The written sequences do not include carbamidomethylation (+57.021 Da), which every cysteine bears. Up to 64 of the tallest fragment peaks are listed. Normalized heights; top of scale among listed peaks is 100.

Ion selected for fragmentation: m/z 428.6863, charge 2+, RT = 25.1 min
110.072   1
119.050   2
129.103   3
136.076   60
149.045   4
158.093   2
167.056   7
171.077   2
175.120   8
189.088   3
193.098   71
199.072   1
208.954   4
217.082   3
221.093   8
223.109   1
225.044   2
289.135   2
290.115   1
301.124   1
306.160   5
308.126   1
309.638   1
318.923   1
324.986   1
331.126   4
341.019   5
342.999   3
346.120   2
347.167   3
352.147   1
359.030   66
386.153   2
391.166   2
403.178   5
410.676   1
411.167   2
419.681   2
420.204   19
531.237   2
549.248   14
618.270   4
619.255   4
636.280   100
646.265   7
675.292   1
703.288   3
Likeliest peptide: GYSENMR
Est. probability: 99%
PTMs: none | Mass error: +4.1 ppm | Intensity explained: 72% | Organism: Homo sapiens
Assignments: 136.076 -> imm Y, 158.093 -> y1-NH3, 175.120 -> y1, 189.088 -> SE-CO internal, 193.098 -> a2, 199.072 -> SE-H2O internal, 217.082 -> SE internal, 221.093 -> b2, 289.135 -> y2-NH3, 290.115 -> b3-H2O, 306.160 -> y2, 308.126 -> b3, 309.638 -> y5-H2O^2, 331.126 -> SEN internal, 391.166 -> y6-H2O^2, 403.178 -> y3-NH3, 419.681 -> prec-H2O^2, 420.204 -> y3, 531.237 -> y4-H2O, 549.248 -> y4, 618.270 -> y5-H2O, 619.255 -> y5-NH3, 636.280 -> y5

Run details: Taxonomy: Homo sapiens. Proteolytic enzyme: trypsin. The spectra were recorded with HCD fragmentation.